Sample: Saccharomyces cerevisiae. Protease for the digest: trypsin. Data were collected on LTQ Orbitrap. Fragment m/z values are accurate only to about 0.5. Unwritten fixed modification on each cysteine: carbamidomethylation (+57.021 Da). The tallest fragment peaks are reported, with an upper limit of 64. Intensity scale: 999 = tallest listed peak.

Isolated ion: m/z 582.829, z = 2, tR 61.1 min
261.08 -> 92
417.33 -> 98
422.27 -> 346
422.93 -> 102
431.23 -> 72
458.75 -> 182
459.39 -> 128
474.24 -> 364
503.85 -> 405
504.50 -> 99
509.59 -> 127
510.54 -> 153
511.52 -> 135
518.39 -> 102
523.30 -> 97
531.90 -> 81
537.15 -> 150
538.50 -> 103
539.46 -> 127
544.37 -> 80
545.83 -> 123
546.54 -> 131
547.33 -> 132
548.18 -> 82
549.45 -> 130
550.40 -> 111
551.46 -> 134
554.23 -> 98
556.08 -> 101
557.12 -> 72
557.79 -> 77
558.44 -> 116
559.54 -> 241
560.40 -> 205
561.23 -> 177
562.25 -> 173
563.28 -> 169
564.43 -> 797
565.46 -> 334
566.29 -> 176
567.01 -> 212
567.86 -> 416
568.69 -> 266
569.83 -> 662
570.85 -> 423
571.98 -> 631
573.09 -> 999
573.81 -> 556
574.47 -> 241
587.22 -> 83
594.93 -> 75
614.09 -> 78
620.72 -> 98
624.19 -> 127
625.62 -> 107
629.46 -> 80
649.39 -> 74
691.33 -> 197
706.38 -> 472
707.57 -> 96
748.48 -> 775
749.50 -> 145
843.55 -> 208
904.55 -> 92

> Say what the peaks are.
422.93 is y5, 706.38 is y8 +LIG, 843.55 is y9 +H, 422.27 is y9^2, 503.85 is y10^2 +Y, 539.46 is y11^2 +A, 571.98 is b5, 554.23 is b5-18, 431.23 is a4, 573.81 is parent-18^2, 707.57 is y8 M+1

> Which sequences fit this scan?
* SAYHLIGGVGGK(+6), probability 99%

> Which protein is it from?
Protein transport protein SEC24 (SEC24, P40482), residues 430 to 441.